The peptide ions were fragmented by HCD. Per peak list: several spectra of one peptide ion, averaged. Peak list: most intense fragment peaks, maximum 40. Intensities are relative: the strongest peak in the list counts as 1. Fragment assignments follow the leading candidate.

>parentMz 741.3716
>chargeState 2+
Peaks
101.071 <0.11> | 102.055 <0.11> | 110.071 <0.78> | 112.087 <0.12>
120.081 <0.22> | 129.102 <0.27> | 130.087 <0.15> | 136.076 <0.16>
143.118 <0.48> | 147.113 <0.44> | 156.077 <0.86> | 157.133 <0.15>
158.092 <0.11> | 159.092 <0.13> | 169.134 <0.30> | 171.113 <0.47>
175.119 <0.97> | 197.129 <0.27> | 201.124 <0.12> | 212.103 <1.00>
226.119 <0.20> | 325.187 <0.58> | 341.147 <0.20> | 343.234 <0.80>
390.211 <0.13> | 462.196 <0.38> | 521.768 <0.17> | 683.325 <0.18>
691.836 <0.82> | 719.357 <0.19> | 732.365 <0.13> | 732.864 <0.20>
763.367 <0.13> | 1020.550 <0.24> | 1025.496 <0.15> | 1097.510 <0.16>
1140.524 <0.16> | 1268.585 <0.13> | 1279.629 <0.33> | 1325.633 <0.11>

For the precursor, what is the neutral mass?
Mass (neutral) 1480.729 Da, computed as (m/z − 1.00728) × 2.

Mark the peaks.
175.12 y1, 1020.55 y9, 691.84 y12²⁺, 197.13 b2, 325.19 b3, 462.20 b4, 158.09 y1-NH3, 1140.52 y10-NH3, 1268.59 y11-NH3, 683.33 y12-NH3²⁺, 169.13 a2, 732.37 prec-H2O²⁺, 732.86 prec-NH3²⁺, 101.07 Imm-Q, 112.09 Imm-R-NH3, 136.08 Imm-Y

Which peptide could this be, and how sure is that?
1) VPQDYVTQSGPLR plus a sodium ion in place of a proton (+21.982 Da), site not determined 0.99

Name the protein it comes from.
Uncharacterized protein YiaF (yiaF, P0ADK0), residues 100 to 112.